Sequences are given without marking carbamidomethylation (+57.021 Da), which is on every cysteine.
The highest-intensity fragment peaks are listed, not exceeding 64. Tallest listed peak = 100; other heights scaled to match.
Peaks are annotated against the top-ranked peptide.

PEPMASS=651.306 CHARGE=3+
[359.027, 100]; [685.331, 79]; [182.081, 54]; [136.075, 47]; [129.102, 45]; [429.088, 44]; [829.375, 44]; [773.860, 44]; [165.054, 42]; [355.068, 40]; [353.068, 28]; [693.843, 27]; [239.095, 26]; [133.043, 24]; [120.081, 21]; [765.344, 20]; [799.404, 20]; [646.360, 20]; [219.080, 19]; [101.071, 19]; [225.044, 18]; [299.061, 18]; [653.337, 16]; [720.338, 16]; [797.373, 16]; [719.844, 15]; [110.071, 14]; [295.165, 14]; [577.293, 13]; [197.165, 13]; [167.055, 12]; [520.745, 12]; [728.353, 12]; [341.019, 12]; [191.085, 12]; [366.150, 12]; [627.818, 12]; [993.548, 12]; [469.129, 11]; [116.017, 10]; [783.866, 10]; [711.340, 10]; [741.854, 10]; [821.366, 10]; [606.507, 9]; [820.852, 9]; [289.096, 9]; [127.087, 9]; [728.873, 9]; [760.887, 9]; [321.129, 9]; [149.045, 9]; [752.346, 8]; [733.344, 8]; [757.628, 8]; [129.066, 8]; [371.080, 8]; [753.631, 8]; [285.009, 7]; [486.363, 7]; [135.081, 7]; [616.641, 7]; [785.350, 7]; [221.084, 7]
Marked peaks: [(182.081, "y1"), (295.165, "y2"), (219.080, "b2"), (366.150, "b3"), (577.293, "b9^2+"), (627.818, "b10^2+"), (685.331, "b11^2+"), (765.344, "b12^2+"), (829.375, "b13^2+"), (191.085, "a2"), (101.071, "Q immonium"), (120.081, "F immonium"), (133.043, "C(cam) immonium"), (136.075, "Y immonium")]
Ranking:
* M(ox)AFKDRFQLTDCQIY, 0.99
PTMs: oxidation on M1 | Elemental formula: C86H130N22O26S2 | Calculated mass: 1950.8968 Da | Explained intensity: 32% | Cleavages seen: 8 of 14 | Protein's organism: Homo sapiens | Observed mass: 1950.896 Da | Order not fixed by the main ion series: M1-A2, K4-L9

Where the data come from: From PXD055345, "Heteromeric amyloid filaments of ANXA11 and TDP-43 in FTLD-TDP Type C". Species sampled: Homo sapiens. Recorded for this sample: material: prefrontal cortex, sarkosyl-insoluble filament extract; clinical group: FTLD-TDP type C; extract: sarkosyl-insoluble, chymotrypsin digest; fraction: 5. Digestion was done with chymotrypsin. The spectra come from Q Exactive Plus, and fragmentation was by HCD.